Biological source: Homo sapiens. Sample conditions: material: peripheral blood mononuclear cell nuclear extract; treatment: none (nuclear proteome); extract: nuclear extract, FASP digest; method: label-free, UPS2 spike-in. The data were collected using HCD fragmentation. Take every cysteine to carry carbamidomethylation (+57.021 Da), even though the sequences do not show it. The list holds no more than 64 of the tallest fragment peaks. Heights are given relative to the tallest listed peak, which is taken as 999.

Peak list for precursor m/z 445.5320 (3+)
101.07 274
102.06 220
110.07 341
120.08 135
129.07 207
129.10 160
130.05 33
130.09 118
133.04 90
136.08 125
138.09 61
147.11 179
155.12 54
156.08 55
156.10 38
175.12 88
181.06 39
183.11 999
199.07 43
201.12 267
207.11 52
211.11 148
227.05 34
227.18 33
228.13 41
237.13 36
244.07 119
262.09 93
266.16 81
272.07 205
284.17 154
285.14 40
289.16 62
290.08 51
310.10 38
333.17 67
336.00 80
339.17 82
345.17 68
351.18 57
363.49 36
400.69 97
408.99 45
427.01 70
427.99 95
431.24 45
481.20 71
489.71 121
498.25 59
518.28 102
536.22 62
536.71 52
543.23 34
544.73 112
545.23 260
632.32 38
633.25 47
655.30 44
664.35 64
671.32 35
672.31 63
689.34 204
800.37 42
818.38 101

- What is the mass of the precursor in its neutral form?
  1333.574 Da, from (m/z − 1.00728) × 3.

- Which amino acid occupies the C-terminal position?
  The residue is lysine (K).

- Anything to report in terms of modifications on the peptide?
  No modification to report.

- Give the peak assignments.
  147.11 y1 | 284.17 y2 | 431.24 y3 | 518.28 y4 | 632.32 y5 | 689.34 y6 | 345.17 y6^2 | 818.38 y7 | 489.71 y8^2 | 129.10 y1-18 | 130.09 y1-17 | 266.16 y2-18 | 671.32 y6-18 | 672.31 y6-17 | 800.37 y7-18 | 400.69 y7-18^2 | 481.20 y8-17^2 | 544.73 y9-18^2 | 545.23 y9-17^2 | 211.11 b2-18 | 339.17 b3-18 | 102.06 a1 | 201.12 a2 | 228.13 int(VQ) | 262.09 int(CE-28) | 272.07 int(CE-18) | 285.14 int(FH) | 290.08 int(CE) | 101.07 Imm-Q | 110.07 Imm-H | 120.08 Imm-F | 133.04 Imm-C(cam)

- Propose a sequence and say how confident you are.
    EVQCEGNSFHK (prob. 99%)

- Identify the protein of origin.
  Cysteine and glycine-rich protein 1 (CSRP1, P21291), residues 22 to 32.

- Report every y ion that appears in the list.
  y1, y2, y3, y4, y5, y6, y7 and y8.